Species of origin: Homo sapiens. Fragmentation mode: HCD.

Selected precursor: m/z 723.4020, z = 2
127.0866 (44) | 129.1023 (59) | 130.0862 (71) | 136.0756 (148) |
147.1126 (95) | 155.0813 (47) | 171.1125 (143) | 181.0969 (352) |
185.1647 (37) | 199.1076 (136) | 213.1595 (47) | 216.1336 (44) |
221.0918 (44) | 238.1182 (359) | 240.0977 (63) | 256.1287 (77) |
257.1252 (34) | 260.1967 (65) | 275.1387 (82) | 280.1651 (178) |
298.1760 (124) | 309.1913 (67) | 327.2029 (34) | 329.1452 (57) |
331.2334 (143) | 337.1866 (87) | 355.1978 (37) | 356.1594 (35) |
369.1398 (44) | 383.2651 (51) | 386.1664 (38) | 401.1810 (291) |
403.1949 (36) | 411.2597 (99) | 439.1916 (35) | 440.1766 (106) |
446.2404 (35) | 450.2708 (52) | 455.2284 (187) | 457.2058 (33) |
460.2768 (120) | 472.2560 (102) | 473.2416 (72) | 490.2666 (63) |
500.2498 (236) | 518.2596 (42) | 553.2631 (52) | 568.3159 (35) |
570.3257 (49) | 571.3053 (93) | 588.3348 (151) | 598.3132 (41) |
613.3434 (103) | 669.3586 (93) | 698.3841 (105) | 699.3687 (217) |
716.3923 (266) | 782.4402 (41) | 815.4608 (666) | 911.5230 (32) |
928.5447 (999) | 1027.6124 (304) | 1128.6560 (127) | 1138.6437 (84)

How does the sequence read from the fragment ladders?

Given a precursor m/z of 723.4020 and a charge of 2+, the neutral mass equals 1444.789 Da.

y series, C-terminal residue first, counted from water plus a proton (19.018):
y1 147.1126: +128.0948 = K
y2 260.1967: +113.0841 = L/I
y3 331.2334: +71.0367 = A
y4 460.2768: +129.0434 = E
y5 588.3348: +128.0580 = Q
y6 716.3923: +128.0575 = Q
y7 815.4608: +99.0685 = V
y8 928.5447: +113.0839 = L/I
y9 1027.6124: +99.0677 = V
y10 1128.6560: +101.0436 = T
From the last y ion to the intact peptide (MH+): 317.14 = an unassigned stretch

With a proton (1.007) as the starting point, the b ladder from the N-terminus reads:
b2 221.0918: +220.0845 = perhaps G + Y (order unknown)
b(n) 518.2596: +297.1678 = an unassigned stretch

Joining the ladders at b 221.0918 and y 1128.6560: 97.06 = P

The steps fix [220.0845]PTVLVQQEALK, where a mass stands for residues that they leave open. I and L are not distinguished.

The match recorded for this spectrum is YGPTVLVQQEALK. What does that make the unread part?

220.0845 = YG (calculated 220.085)
The whole peptide comes to 1444.793 Da, against 1444.789 measured.

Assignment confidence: 0.99
Labelled peaks: 147.1126 -> y1; 260.1967 -> y2; 331.2334 -> y3; 460.2768 -> y4; 588.3348 -> y5; 716.3923 -> y6; 815.4608 -> y7; 928.5447 -> y8; 1027.6124 -> y9; 1128.6560 -> y10; 221.0918 -> b2; 518.2596 -> b5; 129.1023 -> y1-H2O; 130.0862 -> y1-NH3; 570.3257 -> y5-H2O; 571.3053 -> y5-NH3; 698.3841 -> y6-H2O; 699.3687 -> y6-NH3; 911.5230 -> y8-NH3; 401.1810 -> b4-H2O; 500.2498 -> b5-H2O; 490.2666 -> a5; 127.0866 -> internal-GP-CO; 155.0813 -> internal-GP; 171.1125 -> internal-PT-CO; 181.0969 -> internal-PT-H2O; 185.1647 -> internal-VL-CO; 199.1076 -> internal-PT; 213.1595 -> internal-VL; 238.1182 -> internal-GPT-H2O; 256.1287 -> internal-GPT; 257.1252 -> internal-QQ; 280.1651 -> internal-PTV-H2O; 298.1760 -> internal-PTV; 329.1452 -> internal-QEA; 355.1978 -> internal-GPTV; 386.1664 -> internal-QQE; 411.2597 -> internal-PTVL; 457.2058 -> internal-QQEA; 136.0756 -> imm Y